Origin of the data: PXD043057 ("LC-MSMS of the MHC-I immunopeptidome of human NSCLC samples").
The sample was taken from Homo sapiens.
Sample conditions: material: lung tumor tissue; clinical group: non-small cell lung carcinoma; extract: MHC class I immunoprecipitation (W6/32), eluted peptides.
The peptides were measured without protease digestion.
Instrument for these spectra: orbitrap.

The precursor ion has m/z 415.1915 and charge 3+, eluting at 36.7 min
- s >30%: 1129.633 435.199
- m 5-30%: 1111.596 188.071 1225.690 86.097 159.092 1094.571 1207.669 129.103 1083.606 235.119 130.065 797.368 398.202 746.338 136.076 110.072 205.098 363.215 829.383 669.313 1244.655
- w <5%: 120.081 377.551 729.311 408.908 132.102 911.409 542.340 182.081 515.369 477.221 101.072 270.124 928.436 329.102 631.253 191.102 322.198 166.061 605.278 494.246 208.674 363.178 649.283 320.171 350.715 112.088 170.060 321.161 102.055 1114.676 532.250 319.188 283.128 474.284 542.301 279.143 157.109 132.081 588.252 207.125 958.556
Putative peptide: RYDPHQNQW
Confidence: very strong
Chemical formula: C55H74N18O16
Error: -0.3 ppm
Matched intensity: 28%
Bonds covered: 7 of 8
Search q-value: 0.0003
Protein: Kelch-like protein 28 (KLHL28, Q9NXS3)
Position in protein: 498-506
Organism: Homo sapiens
Precursor neutral mass: 1242.553 Da
Order not fixed by the main ion series: R1-Y2
Annotation: {"y_1": 205.10, "b_2": 320.17, "b_3": 435.20, "b_4": 532.25, "b_5": 669.31, "b_6": 797.37, "b_7": 911.41, "int PHQ": 363.18, "int PHQN": 477.22, "int PHQNQ": 605.28, "imm. Q": 101.07, "imm. H": 110.07, "imm. R-17": 112.09, "imm. Y": 136.08, "imm. W": 159.09}